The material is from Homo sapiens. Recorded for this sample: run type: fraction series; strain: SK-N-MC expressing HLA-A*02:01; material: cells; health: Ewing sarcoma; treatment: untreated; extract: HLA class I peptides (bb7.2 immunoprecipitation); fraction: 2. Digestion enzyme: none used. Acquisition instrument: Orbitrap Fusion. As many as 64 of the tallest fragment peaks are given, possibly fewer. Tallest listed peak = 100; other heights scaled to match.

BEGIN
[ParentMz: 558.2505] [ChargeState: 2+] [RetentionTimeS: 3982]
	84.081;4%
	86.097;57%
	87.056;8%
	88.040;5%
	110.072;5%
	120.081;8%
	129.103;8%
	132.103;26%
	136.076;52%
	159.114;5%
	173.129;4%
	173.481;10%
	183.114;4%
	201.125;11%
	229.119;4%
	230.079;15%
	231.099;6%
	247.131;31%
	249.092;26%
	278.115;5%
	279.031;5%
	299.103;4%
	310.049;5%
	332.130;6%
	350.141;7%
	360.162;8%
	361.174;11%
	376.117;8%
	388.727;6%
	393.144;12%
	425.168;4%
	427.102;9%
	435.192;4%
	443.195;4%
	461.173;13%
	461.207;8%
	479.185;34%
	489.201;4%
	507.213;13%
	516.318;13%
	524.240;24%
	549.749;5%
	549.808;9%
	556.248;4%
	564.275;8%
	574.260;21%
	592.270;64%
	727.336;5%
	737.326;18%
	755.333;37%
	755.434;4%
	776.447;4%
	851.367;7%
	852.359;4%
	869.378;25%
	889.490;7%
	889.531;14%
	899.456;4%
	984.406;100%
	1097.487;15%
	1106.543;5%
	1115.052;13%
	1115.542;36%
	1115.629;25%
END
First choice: TM[+15.9949]TEIYNDL (confidence 99%)
Formula: C47H74N10O19S; Intensity explained: 69%; Cleavages seen: 7 of 8; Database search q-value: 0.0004; Source protein: MYND-type zinc finger-containing chromatin reader ZMYND8 (ZMYND8, Q9ULU4); Location: 940-948; Observed mass: 1114.486 Da; Order not fixed by the main ion series: T1-M2
Peak assignments: {"86.097": "imm L/I", "87.056": "imm N", "88.040": "imm D", "132.103": "y1", "136.076": "imm Y", "229.119": "y2-H2O", "230.079": "int(ND)", "231.099": "int(TE)", "247.131": "y2", "249.092": "b2", "278.115": "int(YN)", "332.130": "b3-H2O", "350.141": "b3", "361.174": "y3", "393.144": "int(YND)", "461.173": "b4-H2O", "479.185": "b4", "507.213": "y4-NH3", "524.240": "y4", "564.275": "a5", "574.260": "b5-H2O", "592.270": "b5", "727.336": "a6", "737.326": "b6-H2O", "755.333": "b6", "851.367": "b7-H2O", "852.359": "b7-NH3", "869.378": "b7", "984.406": "b8"}